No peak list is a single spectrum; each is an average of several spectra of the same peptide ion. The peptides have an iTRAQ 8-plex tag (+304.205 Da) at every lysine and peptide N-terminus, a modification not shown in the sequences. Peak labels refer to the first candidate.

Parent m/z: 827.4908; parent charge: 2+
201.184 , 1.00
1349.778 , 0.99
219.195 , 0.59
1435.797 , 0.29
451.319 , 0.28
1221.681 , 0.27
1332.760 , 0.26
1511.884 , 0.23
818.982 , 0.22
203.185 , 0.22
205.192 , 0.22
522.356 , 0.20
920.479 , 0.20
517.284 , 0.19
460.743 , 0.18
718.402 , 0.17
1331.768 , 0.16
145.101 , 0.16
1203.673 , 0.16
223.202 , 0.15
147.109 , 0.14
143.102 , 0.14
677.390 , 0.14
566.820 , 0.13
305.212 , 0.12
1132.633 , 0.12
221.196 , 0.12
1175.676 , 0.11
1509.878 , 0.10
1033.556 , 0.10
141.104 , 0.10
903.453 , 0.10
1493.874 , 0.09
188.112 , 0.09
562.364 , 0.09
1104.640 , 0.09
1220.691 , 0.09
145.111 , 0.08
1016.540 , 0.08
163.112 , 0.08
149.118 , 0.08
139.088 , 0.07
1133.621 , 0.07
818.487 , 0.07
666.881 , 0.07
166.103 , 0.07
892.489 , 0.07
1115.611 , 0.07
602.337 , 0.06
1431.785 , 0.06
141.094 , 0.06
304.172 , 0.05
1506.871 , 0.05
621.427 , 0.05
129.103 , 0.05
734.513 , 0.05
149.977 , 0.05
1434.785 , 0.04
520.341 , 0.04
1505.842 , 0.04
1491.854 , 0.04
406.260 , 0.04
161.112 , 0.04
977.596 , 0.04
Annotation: 451.319 y1, 522.356 y2, 621.427 y3, 734.513 y4, 977.596 y6, 406.260 b1, 562.364 b2, 677.390 b3, 920.479 b5, 460.743 b5²⁺, 1033.556 b6, 517.284 b6²⁺, 1132.633 b7, 566.820 b7²⁺, 1203.673 b8, 602.337 b8²⁺, 903.453 b5-NH3, 1016.540 b6-NH3, 1115.611 b7-NH3, 892.489 a5, 1104.640 a7, 1175.676 a8, 818.487 p-H2O²⁺, 818.982 p-NH3²⁺, 305.212 intact tag, 1133.621 b7 isotope
Putative IDs:
1. TRDNEIVAK (0.99)
Molecular formula: C57[13C]14H124N20[15N]2O22; Monoisotopic mass: 1652.9671 Da; Share of listed intensity explained: 32%; Bonds covered: 7 of 8; Source protein: Large ribosomal subunit protein bL17 (rplQ, P0AG44); Position in protein: 70-78; Organism: Escherichia coli; Stretches of unproven order: N4-E5

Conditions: Source organism: Escherichia coli. Fragmentation: HCD.